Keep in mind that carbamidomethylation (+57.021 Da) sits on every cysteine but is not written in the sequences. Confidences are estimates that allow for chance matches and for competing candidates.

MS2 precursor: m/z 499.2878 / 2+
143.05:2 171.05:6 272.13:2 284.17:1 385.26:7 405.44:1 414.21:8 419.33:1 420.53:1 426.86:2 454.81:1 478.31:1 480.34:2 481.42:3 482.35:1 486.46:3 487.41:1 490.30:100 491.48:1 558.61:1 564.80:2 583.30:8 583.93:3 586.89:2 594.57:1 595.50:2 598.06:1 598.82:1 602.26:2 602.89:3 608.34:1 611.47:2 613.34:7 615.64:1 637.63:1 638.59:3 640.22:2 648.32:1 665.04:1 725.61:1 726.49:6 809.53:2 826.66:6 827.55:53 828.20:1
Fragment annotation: 385.26 -> y3, 726.49 -> y6, 827.55 -> y7, 414.21 -> y7(2+), 171.05 -> b2, 272.13 -> b3, 613.34 -> b6, 481.42 -> y4-17, 809.53 -> y7-18, 143.05 -> a2, 490.30 -> prec-18(2+)
Best candidate: AVTDLLTEK[Label:13C(6)15N(2)] - high, 98%
Formula: C37[13C]6H76N8[15N]2O16
Calculated monoisotopic mass: 996.5583 Da
Precursor error: +2.8 ppm
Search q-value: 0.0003
From protein: Isoleucine--tRNA ligase (ileS, A6QG93)
Protein's organism: Staphylococcus aureus
Measured neutral mass: 996.561 Da

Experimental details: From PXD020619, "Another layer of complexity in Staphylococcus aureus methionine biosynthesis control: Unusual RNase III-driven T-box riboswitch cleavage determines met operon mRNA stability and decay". Source species: Staphylococcus aureus subsp. aureus str. Newman. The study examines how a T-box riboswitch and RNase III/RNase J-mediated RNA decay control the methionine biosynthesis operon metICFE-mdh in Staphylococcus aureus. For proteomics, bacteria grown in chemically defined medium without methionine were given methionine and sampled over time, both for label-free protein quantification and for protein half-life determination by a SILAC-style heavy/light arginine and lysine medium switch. Proteins were cut into peptides with trypsin. The peptide ions were fragmented by CID. Expect fragment mass errors of up to 0.5 m/z.